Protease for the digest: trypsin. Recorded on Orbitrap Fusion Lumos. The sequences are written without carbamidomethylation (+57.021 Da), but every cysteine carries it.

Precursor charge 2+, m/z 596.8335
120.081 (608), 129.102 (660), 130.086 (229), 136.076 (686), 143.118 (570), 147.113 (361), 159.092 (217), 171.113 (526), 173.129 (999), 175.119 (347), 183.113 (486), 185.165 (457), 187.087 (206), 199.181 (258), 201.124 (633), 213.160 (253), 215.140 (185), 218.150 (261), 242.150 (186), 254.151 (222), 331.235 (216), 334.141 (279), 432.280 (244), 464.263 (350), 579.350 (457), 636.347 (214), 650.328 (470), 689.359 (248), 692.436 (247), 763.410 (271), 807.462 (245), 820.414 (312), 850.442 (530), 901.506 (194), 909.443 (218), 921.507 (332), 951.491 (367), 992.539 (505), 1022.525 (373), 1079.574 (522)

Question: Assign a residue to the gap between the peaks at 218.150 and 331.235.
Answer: Peak-to-peak difference 113.085; matches leucine or isoleucine (L/I), residue mass 113.084.

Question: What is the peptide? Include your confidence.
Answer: LSANN[Deamidated]IFTIAK, 0.95

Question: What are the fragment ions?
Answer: 120.081 is imm. F; 129.102 is y(1)-H2O; 130.086 is y(1)-NH3; 147.113 is y(1); 173.129 is a(2); 183.113 is b(2)-H2O; 201.124 is b(2); 215.140 is int TI; 218.150 is y(2); 254.151 is b(3)-H2O; 331.235 is y(3); 432.280 is y(4); 579.350 is y(5); 692.436 is y(6); 807.462 is y(7); 921.507 is y(8); 992.539 is y(9); 1079.574 is y(10)

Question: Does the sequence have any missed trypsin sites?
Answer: No site was missed.